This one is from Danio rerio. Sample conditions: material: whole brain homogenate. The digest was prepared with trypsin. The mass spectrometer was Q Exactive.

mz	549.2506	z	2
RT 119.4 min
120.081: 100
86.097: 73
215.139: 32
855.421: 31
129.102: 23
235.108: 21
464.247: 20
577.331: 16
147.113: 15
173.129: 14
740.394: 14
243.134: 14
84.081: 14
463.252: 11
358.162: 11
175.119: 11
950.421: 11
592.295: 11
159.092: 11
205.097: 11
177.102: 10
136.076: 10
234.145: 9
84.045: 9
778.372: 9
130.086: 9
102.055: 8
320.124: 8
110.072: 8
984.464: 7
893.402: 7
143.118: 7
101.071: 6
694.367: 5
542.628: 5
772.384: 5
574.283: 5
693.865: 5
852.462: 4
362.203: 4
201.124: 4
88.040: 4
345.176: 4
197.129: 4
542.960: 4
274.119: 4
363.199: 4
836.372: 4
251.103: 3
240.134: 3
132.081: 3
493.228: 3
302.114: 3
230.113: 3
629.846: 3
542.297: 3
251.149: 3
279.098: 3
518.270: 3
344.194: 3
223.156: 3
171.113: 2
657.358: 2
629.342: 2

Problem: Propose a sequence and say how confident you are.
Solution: FGDWETQSK (firm)

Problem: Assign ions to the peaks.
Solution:
ion	m/z
y1	147.11
y2	234.15
y3	362.20
y4	463.25
y5	592.30
y6	778.37
y7	893.40
y8	950.42
b2	205.10
b3	320.12
y1-18	129.10
y1-17	130.09
y3-18	344.19
y3-17	345.18
y5-18	574.28
b3-18	302.11
a2	177.10
imm(E-18)	84.05
imm(K-17)	84.08
imm(D)	88.04
imm(Q)	101.07
imm(E)	102.06
imm(F)	120.08
imm(W)	159.09
Probably mixed in: LEDYITTSR [z=2] - y1 175.12, b2 243.13, b3 358.16, y3 363.20, y4 464.25, y5 577.33, y6 740.39, y7 855.42, y8 984.46